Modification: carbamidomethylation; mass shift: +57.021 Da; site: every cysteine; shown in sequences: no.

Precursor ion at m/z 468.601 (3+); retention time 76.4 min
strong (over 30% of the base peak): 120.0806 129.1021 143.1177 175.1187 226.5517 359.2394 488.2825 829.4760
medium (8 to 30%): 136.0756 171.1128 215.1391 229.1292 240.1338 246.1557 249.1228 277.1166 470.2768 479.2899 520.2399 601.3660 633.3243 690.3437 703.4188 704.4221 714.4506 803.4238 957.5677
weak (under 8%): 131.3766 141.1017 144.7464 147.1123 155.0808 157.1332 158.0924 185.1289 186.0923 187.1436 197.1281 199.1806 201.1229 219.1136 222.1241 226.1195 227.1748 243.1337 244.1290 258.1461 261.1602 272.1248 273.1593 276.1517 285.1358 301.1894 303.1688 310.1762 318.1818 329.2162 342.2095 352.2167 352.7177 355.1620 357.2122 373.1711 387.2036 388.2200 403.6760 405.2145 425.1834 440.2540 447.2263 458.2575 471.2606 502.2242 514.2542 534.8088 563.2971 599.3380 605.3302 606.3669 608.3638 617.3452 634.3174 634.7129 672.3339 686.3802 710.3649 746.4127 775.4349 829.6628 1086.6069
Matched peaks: y1 at 175.1187 | y2 at 246.1557 | y3 at 359.2394 | y4 at 488.2825 | y5 at 601.3660 | y5^2+ at 301.1894 | y6 at 714.4506 | y7 at 829.4760 | y8 at 957.5677 | y8^2+ at 479.2899 | y9 at 1086.6069 | y10^2+ at 617.3452 | b2 at 171.1128 | b3 at 318.1818 | b4 at 447.2263 | b6 at 690.3437 | b7 at 803.4238 | y1-17 at 158.0924 | y2-17 at 229.1292 | y3-17 at 342.2095 | y4-18 at 470.2768 | y4-17 at 471.2606 | y9-18^2+ at 534.8088 | b6-18 at 672.3339 | a2 at 143.1177 | a7 at 775.4349 | internal IA-28 at 157.1332 | internal IA at 185.1289 | internal IL-28 at 199.1806 | internal LE-28 at 215.1391 | internal IL at 227.1748 | internal EK-18 at 240.1338 | internal LE at 243.1337 | internal KD at 244.1290 | internal FE-28 at 249.1228 | internal EK at 258.1461 | internal LF at 261.1602 | internal FE at 277.1166 | internal EKD-18 at 355.1620 | internal KDI at 357.2122 | internal EKD at 373.1711 | internal FEK-18 at 387.2036 | internal FEK at 405.2145 | internal FEKD at 520.2399 | F immonium at 120.0806
Putative peptide: GLFEKDILEIAR
Estimated confidence: almost certain, 99%
Alternatives: none found
Mods: none
Molecular formula: C64H106N16O19
Explained intensity: 73%
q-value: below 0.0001
Protein: Probable glycine dehydrogenase (decarboxylating) subunit 2 (gcvPB, H9UCE6)
Species: Fervidobacterium pennivorans

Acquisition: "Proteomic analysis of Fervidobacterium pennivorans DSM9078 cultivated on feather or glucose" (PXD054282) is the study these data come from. In terms of species, the sample is from Fervidobacterium pennivorans DSM 9078. The sample: strain: DSM 9078; genome: CP003260. Cleaved with trypsin. Measured on Orbitrap Exploris 480.